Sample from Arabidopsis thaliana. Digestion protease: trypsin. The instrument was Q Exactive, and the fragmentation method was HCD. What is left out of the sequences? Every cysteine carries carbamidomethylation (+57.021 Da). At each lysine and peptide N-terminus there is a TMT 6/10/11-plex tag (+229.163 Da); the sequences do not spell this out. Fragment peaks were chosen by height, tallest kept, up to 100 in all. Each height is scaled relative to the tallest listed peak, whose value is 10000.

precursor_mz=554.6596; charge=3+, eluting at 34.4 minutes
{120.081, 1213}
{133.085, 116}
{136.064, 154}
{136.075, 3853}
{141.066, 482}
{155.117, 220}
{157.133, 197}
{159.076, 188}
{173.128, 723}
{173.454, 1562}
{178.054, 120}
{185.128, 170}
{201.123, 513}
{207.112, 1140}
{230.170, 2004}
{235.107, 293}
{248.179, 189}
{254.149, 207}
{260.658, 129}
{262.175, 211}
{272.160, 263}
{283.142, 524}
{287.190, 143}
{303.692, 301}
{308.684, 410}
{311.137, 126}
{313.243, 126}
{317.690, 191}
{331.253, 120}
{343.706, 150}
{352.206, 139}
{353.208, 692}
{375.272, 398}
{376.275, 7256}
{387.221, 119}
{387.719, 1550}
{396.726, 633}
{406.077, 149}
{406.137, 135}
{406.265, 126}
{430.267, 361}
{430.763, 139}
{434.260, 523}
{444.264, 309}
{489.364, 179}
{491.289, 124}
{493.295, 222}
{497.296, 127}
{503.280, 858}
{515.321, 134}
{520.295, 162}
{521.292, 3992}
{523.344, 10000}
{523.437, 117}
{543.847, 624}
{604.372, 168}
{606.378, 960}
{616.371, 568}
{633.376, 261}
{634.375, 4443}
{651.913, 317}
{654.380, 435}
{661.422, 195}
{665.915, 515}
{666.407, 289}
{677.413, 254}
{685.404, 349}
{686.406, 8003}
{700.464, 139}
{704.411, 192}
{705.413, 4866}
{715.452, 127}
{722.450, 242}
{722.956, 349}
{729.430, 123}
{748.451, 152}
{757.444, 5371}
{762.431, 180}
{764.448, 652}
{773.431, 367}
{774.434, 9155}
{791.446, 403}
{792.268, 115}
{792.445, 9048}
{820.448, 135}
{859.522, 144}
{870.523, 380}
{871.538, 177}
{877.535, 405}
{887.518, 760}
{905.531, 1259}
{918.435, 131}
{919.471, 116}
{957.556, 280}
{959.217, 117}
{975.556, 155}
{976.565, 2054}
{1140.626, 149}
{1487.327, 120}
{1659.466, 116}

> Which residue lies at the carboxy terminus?
Lysine (K).

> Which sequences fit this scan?
GFSIASIAYFK
P(correct): 0.99

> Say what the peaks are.
m/z 523.344: y2
m/z 774.434: b6-H2O
m/z 792.445: b6
m/z 686.406: y3
m/z 376.275: y1
m/z 757.444: y4
m/z 705.413: b5
m/z 634.375: b4
m/z 521.292: b3
m/z 136.075: imm(Y)
m/z 976.565: b8
m/z 230.170: cleaved tag
m/z 905.531: b7
m/z 120.081: imm(F)
m/z 207.112: int(FS-CO)
m/z 606.378: a4
m/z 503.280: b3-H2O
m/z 887.518: b7-H2O
m/z 173.128: int(SI-CO)
m/z 764.448: a6
m/z 283.142: int(YF-CO)
m/z 434.260: b2
m/z 201.123: int(SI)
m/z 141.066: int(AS-H2O)
m/z 877.535: a7
m/z 870.523: y5
m/z 235.107: int(FS)
m/z 957.556: y6
m/z 272.160: int(SIA)
m/z 677.413: a5
m/z 493.295: a3
m/z 262.175: y2^2
m/z 254.149: int(SIA-H2O)
m/z 157.133: int(IA-CO)
m/z 159.076: int(AS)
m/z 185.128: int(IA)
m/z 343.706: y3^2
m/z 287.190: b1
m/z 406.265: a2
m/z 311.137: int(YF)

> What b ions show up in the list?
b1, b2, b3, b4, b5, b6, b7 and b8.